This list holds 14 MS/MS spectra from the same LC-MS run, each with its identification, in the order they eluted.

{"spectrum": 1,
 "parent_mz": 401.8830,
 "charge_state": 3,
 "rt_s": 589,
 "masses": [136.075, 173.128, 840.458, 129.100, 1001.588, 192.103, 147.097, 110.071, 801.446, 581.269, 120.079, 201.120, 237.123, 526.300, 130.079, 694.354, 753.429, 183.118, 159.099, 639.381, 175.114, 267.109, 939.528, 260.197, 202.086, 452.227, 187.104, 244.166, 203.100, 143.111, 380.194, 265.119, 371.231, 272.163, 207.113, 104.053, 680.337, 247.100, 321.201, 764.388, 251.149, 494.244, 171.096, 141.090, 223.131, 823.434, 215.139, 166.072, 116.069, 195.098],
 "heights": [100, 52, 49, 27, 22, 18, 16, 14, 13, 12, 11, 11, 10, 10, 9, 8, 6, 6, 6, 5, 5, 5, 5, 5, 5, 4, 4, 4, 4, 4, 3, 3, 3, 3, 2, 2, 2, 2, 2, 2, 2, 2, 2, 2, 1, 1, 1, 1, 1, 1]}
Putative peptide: YTVSNLHELK 99%
Molecular formula: C54H86N14O17 | Monoisotopic mass: 1202.6295 Da | Mass error: -2.0 ppm | Cleavages seen: 6 of 9 | Observed mass: 1202.627 Da | Residues whose order the peaks leave open: Y1-T2, H7-E8, L9-K10
Fragment annotation: 110.07 Imm-H, 136.08 Imm-Y, 237.12 a2, 251.15 int. LH, 260.20 y2, 265.12 b2, 267.11 int. HE, 371.23 y3-H2O, 380.19 int. LHE, 452.23 int. SNLH, 526.30 y4, 639.38 y5, 753.43 y6, 823.43 y7-NH3, 840.46 y7, 939.53 y8

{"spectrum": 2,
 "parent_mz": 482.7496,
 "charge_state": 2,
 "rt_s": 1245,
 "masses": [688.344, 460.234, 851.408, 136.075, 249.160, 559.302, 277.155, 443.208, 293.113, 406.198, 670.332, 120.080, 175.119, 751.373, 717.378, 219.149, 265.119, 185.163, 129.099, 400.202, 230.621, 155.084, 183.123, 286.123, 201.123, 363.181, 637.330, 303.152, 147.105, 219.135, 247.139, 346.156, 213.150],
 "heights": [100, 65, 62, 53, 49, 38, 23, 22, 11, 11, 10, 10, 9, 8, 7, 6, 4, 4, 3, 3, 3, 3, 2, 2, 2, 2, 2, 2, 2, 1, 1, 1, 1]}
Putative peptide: IYEVPGMR 99%
Molecular formula: C43H69N11O12S | Monoisotopic mass: 963.4848 Da | Mass error: -0.1 ppm | Cleavages seen: 6 of 7 | Observed mass: 963.485 Da | Residues whose order the peaks leave open: G6-M7
Fragment annotation: 136.08 Imm-Y, 175.12 y1, 230.62 y4++, 249.16 a2, 265.12 int. YE-CO, 277.16 b2, 286.12 int. PGM, 293.11 int. YE, 346.16 y3-NH3, 363.18 y3, 406.20 b3, 443.21 y4-NH3, 460.23 y4, 559.30 y5, 670.33 y6-H2O, 688.34 y6, 851.41 y7

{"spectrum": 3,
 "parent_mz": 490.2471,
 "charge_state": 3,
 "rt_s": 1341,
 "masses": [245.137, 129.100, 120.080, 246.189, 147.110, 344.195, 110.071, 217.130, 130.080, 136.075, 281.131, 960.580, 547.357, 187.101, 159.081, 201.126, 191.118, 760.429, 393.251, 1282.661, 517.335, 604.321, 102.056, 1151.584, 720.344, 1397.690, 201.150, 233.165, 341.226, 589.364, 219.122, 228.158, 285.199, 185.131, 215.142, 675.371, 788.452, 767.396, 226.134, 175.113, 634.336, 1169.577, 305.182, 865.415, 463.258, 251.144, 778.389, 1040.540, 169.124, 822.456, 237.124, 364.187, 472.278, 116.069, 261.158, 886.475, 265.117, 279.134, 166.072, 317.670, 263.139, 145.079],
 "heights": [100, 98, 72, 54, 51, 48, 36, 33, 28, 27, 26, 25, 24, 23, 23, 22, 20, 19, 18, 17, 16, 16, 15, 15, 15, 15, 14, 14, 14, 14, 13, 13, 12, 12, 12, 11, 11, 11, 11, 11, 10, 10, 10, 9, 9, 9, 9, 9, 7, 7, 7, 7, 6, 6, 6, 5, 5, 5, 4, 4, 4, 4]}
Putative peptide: ADLEDHLEQISAK 99%
Molecular formula: C62H101N17O24 | Monoisotopic mass: 1467.7205 Da | Mass error: -0.7 ppm | Cleavages seen: 9 of 12 | Observed mass: 1467.719 Da | Residues whose order the peaks leave open: E8-I10, S11-A12
Fragment annotation: 102.06 Imm-E, 110.07 Imm-H, 147.11 y1, 201.13 y2-NH3, 305.18 y3, 463.26 y8++, 675.37 y6, 788.45 y7, 1040.54 y9, 1169.58 y10, 1282.66 y11, 1397.69 y12

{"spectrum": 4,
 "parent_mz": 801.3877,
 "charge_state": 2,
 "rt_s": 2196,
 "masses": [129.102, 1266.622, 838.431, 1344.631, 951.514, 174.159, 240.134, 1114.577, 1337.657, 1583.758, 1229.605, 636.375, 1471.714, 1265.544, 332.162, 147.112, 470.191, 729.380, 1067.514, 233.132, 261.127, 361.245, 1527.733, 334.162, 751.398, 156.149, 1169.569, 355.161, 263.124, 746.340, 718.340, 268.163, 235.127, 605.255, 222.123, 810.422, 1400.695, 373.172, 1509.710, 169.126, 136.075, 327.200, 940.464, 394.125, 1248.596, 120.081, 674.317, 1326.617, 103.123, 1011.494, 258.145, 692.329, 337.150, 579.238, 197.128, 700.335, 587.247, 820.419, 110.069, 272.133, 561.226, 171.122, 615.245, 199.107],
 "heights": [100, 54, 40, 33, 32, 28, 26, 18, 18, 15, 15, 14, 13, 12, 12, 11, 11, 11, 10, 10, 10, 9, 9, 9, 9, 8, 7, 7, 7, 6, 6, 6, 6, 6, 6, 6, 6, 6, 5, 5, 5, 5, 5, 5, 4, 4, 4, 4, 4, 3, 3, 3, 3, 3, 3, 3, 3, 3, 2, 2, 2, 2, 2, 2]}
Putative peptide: EKDDYLSDFQTLK 99%
Molecular formula: C71H108N16O26 | Monoisotopic mass: 1600.7621 Da | Mass error: -0.8 ppm | Cleavages seen: 9 of 12 | Observed mass: 1600.761 Da | Residues whose order the peaks leave open: E1-K2, F9-Q10, T11-L12
Fragment annotation: 120.08 Imm-F, 129.10 y1-H2O, 136.08 Imm-Y, 147.11 y1, 240.13 b2-H2O, 258.15 b2, 355.16 b3-H2O, 361.25 y3, 373.17 b3, 394.13 int. DDY, 470.19 b4-H2O, 636.38 y5, 746.34 b6-H2O, 751.40 y6, 820.42 y7-H2O, 838.43 y7, 951.51 y8, 1114.58 y9, 1229.61 y10, 1326.62 y11-H2O, 1344.63 y11

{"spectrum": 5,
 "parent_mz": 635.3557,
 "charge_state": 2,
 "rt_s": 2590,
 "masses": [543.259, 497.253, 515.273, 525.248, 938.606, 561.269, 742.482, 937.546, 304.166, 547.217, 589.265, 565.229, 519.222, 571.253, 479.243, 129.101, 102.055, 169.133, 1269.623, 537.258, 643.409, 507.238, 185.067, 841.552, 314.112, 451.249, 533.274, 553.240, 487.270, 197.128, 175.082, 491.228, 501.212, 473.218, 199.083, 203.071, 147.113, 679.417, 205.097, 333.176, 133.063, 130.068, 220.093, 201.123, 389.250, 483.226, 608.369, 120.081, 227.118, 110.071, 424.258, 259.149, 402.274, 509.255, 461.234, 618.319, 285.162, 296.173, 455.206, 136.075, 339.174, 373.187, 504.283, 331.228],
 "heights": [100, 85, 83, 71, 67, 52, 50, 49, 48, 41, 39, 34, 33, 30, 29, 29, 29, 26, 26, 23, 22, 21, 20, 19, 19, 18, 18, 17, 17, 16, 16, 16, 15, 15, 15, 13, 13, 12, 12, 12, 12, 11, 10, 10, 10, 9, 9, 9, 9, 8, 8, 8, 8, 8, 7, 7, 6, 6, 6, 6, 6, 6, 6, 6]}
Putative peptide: DSEPVVQLAALK 90%
Molecular formula: C56H96N14O19 | Monoisotopic mass: 1268.6976 Da | Mass error: -0.6 ppm | Cleavages seen: 7 of 11 | Observed mass: 1268.697 Da | Residues whose order the peaks leave open: D1-E3, Q7-L8, A10-L11
Fragment annotation: 102.06 Imm-E, 129.10 y1-H2O, 147.11 y1, 331.23 y3, 402.27 y4, 643.41 y6, 742.48 y7, 841.55 y8, 938.61 y9

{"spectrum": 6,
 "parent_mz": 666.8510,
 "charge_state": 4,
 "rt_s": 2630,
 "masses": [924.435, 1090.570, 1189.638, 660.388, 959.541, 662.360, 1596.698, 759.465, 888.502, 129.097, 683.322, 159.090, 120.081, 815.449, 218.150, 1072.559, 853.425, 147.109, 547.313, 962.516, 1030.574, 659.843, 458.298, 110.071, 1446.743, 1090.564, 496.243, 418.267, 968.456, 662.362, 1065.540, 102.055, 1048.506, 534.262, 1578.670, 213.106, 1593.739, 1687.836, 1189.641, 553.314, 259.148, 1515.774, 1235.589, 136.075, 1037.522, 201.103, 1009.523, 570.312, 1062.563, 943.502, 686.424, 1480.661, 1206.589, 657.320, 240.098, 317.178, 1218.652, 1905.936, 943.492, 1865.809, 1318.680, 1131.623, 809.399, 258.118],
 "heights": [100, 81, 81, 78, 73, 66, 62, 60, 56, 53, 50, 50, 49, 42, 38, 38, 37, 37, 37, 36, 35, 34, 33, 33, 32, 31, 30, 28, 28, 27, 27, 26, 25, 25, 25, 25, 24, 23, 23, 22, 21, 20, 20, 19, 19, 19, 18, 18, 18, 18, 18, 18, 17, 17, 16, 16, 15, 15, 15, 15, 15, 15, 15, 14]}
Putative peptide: KPIHADPPSFVEQSTAAEVLETGIK 99%
Molecular formula: C119H190N30O39 | Monoisotopic mass: 2663.3806 Da | Mass error: -2.2 ppm | Cleavages seen: 14 of 24 | Observed mass: 2663.375 Da | Residues whose order the peaks leave open: K1-D6, P7-S9, T22-K25
Fragment annotation: 102.06 Imm-E, 110.07 Imm-H, 120.08 Imm-F, 418.27 y4, 547.31 y5, 657.32 int. PPSFVE, 659.84 b12++, 660.39 y6, 662.36 prec-H2O++++, 662.36 b6, 759.47 y7, 809.40 b15-NH3++, 853.43 b16++, 888.50 y8, 943.50 b9, 959.54 y9, 1030.57 y10, 1072.56 b10-H2O, 1090.57 b10, 1131.62 y11, 1189.64 b11, 1218.65 y12, 1318.68 b12, 1446.74 b13, 1515.77 b14-H2O, 1687.84 b16-H2O, 1905.94 b18

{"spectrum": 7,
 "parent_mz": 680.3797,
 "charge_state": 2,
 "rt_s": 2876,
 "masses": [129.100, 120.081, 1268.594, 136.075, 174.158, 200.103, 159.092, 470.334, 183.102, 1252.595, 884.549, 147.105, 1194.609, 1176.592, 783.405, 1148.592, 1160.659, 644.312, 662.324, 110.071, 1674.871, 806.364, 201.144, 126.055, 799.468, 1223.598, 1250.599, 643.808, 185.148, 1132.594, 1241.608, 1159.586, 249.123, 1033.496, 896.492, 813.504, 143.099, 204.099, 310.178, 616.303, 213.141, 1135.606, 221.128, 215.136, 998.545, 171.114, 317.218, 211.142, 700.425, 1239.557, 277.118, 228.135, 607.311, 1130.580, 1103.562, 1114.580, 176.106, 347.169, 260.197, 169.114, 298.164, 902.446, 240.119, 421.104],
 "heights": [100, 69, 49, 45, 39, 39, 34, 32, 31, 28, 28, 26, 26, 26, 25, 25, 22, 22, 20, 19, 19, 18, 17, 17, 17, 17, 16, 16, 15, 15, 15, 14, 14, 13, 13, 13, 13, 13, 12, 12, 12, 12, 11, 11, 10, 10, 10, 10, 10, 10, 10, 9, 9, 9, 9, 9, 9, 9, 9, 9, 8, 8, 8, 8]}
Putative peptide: AQFEALTEPLIK 99%
Molecular formula: C63H102N14O19 | Monoisotopic mass: 1358.7446 Da | Mass error: +0.2 ppm | Cleavages seen: 7 of 11 | Observed mass: 1358.745 Da | Residues whose order the peaks leave open: A1-Q2, T7-E8, P9-L10, I11-K12
Fragment annotation: 120.08 Imm-F, 200.10 b2, 260.20 y2, 347.17 b3, 470.33 y4, 700.43 y6, 813.50 y7, 884.55 y8, 1160.66 y10

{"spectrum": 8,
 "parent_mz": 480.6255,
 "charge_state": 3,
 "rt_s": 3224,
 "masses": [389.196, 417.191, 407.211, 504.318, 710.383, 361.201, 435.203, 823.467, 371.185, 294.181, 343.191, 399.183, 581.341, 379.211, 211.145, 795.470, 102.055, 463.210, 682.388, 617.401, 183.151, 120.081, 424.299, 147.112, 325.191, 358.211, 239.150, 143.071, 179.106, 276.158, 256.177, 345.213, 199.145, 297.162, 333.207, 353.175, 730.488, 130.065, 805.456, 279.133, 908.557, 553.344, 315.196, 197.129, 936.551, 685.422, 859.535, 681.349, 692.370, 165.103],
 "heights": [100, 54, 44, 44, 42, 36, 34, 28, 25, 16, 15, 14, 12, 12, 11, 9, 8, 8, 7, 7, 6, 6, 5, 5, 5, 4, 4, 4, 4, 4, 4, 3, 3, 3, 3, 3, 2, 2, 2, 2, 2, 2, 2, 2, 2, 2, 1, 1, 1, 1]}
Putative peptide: VRPVEELIPLFK 99%
Molecular formula: C69H114N16O17 | Monoisotopic mass: 1438.8548 Da | Mass error: -0.1 ppm | Cleavages seen: 7 of 11 | Observed mass: 1438.855 Da | Residues whose order the peaks leave open: V1-R2, P3-E5, P9-L10
Fragment annotation: 102.06 Imm-E, 120.08 b2-NH3++, 147.11 y1, 239.15 b2-NH3, 256.18 b2, 294.18 y2, 358.21 int. PLF, 504.32 y4, 553.34 a5, 581.34 b5, 617.40 y5, 682.39 a6, 692.37 b6-H2O, 710.38 b6, 730.49 y6, 795.47 a7, 805.46 b7-H2O, 823.47 b7, 859.54 y7, 908.56 a8, 936.55 b8

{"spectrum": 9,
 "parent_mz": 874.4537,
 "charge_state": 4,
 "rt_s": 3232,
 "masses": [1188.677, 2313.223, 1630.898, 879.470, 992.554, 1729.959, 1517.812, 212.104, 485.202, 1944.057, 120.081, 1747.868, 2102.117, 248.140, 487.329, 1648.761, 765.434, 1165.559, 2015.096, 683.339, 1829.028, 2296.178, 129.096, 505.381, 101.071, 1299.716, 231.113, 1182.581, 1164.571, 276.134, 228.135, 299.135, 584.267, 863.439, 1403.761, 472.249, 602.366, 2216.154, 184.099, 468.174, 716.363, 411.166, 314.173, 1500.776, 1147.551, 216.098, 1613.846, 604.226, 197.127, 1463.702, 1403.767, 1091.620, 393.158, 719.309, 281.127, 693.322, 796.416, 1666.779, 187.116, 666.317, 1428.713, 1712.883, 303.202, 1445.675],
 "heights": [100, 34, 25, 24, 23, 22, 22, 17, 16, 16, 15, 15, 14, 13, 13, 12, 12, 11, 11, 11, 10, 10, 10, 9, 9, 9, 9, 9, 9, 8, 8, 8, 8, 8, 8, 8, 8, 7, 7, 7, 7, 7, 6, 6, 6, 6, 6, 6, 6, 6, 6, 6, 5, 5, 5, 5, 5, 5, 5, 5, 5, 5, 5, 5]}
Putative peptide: QFTLKDFSTNPNSADVVLNSQPVLNYDALRK 99%
Molecular formula: C155H244N42O50 | Monoisotopic mass: 3493.7841 Da | Mass error: +0.4 ppm | Cleavages seen: 17 of 30 | Observed mass: 3493.786 Da | Residues whose order the peaks leave open: Q1-F2, T3-N10, S20-Q21, D27-K31
Fragment annotation: 101.07 a1, 120.08 Imm-F, 197.13 int. PV, 212.10 int. NP, 216.10 int. TN, 228.14 int. LN, 248.14 a2, 276.13 b2, 281.13 int. PNS-H2O, 299.14 int. PNS, 314.17 int. DVV, 485.20 int. PNSAD, 584.27 int. PNSADV, 602.37 y5, 716.36 b6-NH3, 765.43 y6, 863.44 b7-NH3, 879.47 y7, 992.55 y8, 1091.62 y9, 1164.57 b10-H2O, 1165.56 b10-NH3, 1182.58 b10, 1188.68 y10, 1299.72 y11-NH3, 1403.77 y12, 1500.78 y13-NH3, 1517.81 y13, 1630.90 y14, 1648.76 b15-H2O, 1666.78 b15, 1729.96 y15, 1829.03 y16, 1944.06 y17, 2015.10 y18, 2102.12 y19, 2216.15 y20, 2296.18 y21-NH3, 2313.22 y21

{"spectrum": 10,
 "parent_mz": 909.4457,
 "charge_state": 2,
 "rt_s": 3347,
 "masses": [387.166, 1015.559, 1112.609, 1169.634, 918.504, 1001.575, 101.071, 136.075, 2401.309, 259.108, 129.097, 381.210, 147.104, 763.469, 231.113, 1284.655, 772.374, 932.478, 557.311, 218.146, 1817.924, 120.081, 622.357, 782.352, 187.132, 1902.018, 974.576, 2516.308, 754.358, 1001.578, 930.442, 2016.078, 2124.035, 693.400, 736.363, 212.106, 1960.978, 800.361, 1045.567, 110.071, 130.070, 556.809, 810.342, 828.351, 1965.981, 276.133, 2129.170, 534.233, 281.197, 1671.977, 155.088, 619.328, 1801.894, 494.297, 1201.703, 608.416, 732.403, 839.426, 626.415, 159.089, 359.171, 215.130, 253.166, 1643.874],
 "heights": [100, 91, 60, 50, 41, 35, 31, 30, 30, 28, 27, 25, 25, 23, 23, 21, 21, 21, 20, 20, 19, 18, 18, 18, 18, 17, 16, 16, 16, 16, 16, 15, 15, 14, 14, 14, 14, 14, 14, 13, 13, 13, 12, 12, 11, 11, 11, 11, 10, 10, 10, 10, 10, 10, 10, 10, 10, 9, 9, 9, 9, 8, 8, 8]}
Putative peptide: [Gln->pyro-Glu]-QFQFDGPPPQAGAIYAK 99%
Molecular formula: C86H120N20O24 | Monoisotopic mass: 1816.8784 Da | Mass error: -0.9 ppm | Cleavages seen: 11 of 16 | Observed mass: 1816.877 Da | Residues whose order the peaks leave open: Q1-F2, P9-Q10, G12-A13, Y15-K17
Fragment annotation: 101.07 Imm-Q, 120.08 Imm-F, 136.08 Imm-Y, 231.11 a2, 259.11 b2, 276.13 int. FQ, 359.17 a3, 381.21 y3, 387.17 b3, 494.30 y4, 534.23 b4, 556.81 y11++, 622.36 y6, 693.40 y7, 918.50 y9, 1015.56 y10, 1112.61 y11, 1169.63 y12, 1284.66 y13

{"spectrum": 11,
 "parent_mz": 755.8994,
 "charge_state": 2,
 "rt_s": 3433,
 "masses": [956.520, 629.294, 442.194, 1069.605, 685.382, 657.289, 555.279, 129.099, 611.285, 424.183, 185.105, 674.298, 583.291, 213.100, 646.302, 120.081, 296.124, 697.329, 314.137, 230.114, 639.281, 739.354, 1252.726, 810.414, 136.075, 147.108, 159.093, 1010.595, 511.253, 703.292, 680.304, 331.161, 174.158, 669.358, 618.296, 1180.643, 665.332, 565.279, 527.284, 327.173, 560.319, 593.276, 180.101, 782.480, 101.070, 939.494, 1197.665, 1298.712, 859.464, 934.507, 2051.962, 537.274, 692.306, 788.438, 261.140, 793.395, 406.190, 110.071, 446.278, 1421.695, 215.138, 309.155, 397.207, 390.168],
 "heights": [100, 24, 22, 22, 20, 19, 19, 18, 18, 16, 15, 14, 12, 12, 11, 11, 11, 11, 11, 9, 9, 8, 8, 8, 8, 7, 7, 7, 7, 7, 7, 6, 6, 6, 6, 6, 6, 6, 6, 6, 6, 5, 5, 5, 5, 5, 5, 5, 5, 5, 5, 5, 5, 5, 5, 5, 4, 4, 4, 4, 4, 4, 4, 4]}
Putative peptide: DPTQLPADLNWIK 99%
Molecular formula: C69H107N17O21 | Monoisotopic mass: 1509.7827 Da | Mass error: +1.0 ppm | Cleavages seen: 8 of 12 | Observed mass: 1509.784 Da | Residues whose order the peaks leave open: D1-P2, D8-L9, W11-K13
Fragment annotation: 101.07 Imm-Q, 159.09 Imm-W, 296.12 b3-H2O, 314.14 b3, 397.21 int. LPAD, 424.18 b4-H2O, 442.19 b4, 446.28 y3, 511.25 int. PADLN, 527.28 a5, 555.28 b5, 560.32 y4, 697.33 int. PADLNW, 788.44 y6, 859.46 y7, 939.49 y8-NH3, 956.52 y8, 1069.61 y9, 1180.64 y10-NH3, 1197.67 y10, 1298.71 y11

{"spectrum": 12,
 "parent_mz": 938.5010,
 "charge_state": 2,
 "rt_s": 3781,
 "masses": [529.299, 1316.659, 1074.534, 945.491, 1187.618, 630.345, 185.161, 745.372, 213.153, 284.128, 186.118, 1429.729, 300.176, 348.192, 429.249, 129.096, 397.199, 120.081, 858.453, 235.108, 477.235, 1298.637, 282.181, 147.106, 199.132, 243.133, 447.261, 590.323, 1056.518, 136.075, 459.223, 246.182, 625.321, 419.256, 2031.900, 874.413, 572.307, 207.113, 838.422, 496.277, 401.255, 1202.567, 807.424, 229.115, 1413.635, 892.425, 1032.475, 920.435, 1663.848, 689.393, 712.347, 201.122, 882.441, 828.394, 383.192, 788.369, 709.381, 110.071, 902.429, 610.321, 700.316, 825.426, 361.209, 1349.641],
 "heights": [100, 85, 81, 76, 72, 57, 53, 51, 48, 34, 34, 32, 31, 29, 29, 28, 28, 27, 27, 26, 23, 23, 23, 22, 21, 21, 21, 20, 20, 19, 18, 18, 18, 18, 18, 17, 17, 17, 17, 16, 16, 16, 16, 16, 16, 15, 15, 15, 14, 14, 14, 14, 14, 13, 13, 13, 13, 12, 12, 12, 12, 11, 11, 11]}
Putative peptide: LVSFIELESIDTPADVK 99%
Molecular formula: C85H138N18O29 | Monoisotopic mass: 1874.9877 Da | Mass error: -0.1 ppm | Cleavages seen: 12 of 16 | Observed mass: 1874.987 Da | Residues whose order the peaks leave open: L1-V2, S3-F4, P13-A14, V16-K17
Fragment annotation: 120.08 Imm-F, 201.12 int. SI, 207.11 int. SF-CO, 235.11 int. SF, 243.13 int. IE, 246.18 y2, 282.18 b3-H2O, 348.19 int. SFI, 361.21 y3, 383.19 int. PADV, 429.25 b4-H2O, 447.26 b4, 477.24 int. SFIE, 529.30 y5, 630.35 y6, 689.39 b6, 745.37 y7, 858.45 y8, 945.49 y9, 1056.52 y10-H2O, 1074.53 y10, 1187.62 y11, 1316.66 y12, 1663.85 y15

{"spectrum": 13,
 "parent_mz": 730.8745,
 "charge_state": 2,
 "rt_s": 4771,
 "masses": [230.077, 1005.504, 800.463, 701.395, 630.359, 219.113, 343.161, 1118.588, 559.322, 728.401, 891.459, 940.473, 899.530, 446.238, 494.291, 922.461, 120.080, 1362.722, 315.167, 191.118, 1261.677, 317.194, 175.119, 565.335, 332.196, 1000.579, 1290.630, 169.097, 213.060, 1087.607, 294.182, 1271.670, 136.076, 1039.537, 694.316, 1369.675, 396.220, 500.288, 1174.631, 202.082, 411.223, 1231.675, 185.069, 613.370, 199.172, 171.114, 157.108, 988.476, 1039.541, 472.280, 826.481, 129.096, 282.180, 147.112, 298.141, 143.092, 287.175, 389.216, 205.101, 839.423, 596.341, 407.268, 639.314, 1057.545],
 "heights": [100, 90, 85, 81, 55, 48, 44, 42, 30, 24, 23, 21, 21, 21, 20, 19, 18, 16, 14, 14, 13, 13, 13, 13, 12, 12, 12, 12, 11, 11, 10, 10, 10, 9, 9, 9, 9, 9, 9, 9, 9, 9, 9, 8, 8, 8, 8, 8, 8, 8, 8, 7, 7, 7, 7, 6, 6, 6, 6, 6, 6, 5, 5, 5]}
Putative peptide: DNLINYYASLFK 99%
Molecular formula: C69H101N15O20 | Monoisotopic mass: 1459.7347 Da | Mass error: -0.2 ppm | Cleavages seen: 10 of 11 | Observed mass: 1459.734 Da | Residues whose order the peaks leave open: D1-N2
Fragment annotation: 120.08 Imm-F, 136.08 Imm-Y, 147.11 y1, 202.08 a2, 230.08 b2, 294.18 y2, 315.17 a3, 343.16 b3, 407.27 y3, 446.24 y7++, 494.29 y4, 565.34 y5, 728.40 y6, 891.46 y7, 988.48 y8-NH3, 1005.50 y8, 1118.59 y9, 1231.68 y10
Probable second peptide in the scan: FAIPAINVTSSSTVVAALEAAR (3+, m/z 730.07): 175.12 y1, 219.11 b2, 317.19 y3, 332.20 b3, 500.29 b5, 559.32 y5, 613.37 b6, 630.36 y6, 701.40 y7, 800.46 y8, 826.48 b8, 899.53 y9, 1000.58 y10, 1087.61 y11, 1261.68 y13, 1362.72 y14

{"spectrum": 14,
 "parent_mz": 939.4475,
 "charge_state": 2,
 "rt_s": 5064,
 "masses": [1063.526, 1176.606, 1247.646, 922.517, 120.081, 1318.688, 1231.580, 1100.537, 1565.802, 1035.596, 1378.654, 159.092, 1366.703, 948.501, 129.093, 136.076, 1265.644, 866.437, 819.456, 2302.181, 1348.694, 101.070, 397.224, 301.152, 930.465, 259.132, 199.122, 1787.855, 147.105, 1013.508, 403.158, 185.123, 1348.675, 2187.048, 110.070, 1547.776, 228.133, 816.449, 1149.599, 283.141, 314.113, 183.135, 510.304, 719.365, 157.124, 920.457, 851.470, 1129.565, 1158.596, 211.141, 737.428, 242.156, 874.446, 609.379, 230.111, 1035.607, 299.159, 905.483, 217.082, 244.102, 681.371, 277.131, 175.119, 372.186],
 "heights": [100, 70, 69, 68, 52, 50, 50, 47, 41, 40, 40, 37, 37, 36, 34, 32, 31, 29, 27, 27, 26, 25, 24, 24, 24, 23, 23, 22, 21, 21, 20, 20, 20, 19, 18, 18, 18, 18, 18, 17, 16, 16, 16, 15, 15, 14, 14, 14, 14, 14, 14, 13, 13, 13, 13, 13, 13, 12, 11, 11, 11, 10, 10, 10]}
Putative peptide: NSVAQFMSFFSETVAGR 99%
Molecular formula: C83H124N22O26S | Monoisotopic mass: 1876.8778 Da | Mass error: +1.4 ppm | Cleavages seen: 9 of 16 | Observed mass: 1876.880 Da | Residues whose order the peaks leave open: N1-V3, S11-G16
Fragment annotation: 101.07 Imm-Q, 120.08 Imm-F, 175.12 y1, 283.14 b3-H2O, 301.15 b3, 372.19 b4, 719.37 y7, 866.44 y8, 1013.51 y9, 1100.54 y10, 1231.58 y11, 1378.65 y12
Probable second peptide in the scan: WPIIVQNAIDDTQAAIDESTNELKK (3+, m/z 938.15): 397.22 b3, 510.30 b4, 609.38 b5, 819.46 y7, 922.52 b8, 948.50 y8, 1035.60 b9, 1063.53 y9, 1176.61 y10, 1247.65 y11, 1318.69 y12, 1366.70 b12, 1565.80 b14

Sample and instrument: The digest was prepared with trypsin.